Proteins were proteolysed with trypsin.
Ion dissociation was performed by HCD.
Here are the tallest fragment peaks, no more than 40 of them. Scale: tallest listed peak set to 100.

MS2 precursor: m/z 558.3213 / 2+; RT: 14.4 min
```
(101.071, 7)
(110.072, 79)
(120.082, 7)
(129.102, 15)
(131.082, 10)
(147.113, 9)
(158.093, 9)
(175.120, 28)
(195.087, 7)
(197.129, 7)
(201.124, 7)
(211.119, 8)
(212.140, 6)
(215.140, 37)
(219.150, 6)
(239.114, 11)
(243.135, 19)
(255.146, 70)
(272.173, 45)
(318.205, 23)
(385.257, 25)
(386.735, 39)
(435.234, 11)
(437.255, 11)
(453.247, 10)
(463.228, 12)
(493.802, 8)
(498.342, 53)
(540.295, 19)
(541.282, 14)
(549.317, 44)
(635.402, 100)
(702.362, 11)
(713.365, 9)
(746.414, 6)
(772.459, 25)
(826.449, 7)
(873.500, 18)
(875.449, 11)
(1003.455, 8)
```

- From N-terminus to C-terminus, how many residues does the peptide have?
  Number of residues: 9.

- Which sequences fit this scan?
  - ELTHHLLPR - 0.99

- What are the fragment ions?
  y_1 +R 175.12
y_2 +P 272.17
y_3 +L 385.26
y_4 +L 498.34
y_5 +H 635.40
y_5 2+ 318.21
y_6 +H 772.46
y_6 2+ 386.74
y_7 +T 873.50
y_7 2+ 437.26
y_8 2+ +L 493.80
b_2 +EL 243.14
y_1-NH3 158.09
y_2-NH3 255.15
b_4-H2O 463.23
a_2 215.14
precursor-H2O 2+ 549.32
internal-TH-CO 211.12
internal-TH 239.11
imm(H) 110.07

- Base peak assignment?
  At m/z 635.402 the ion is y_5, which denotes the last 5 residues (HLLPR), charge 1+.

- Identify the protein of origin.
  Cytochrome b-c1 complex subunit 7, mitochondrial (QCR7, P00128), residues 82 to 90.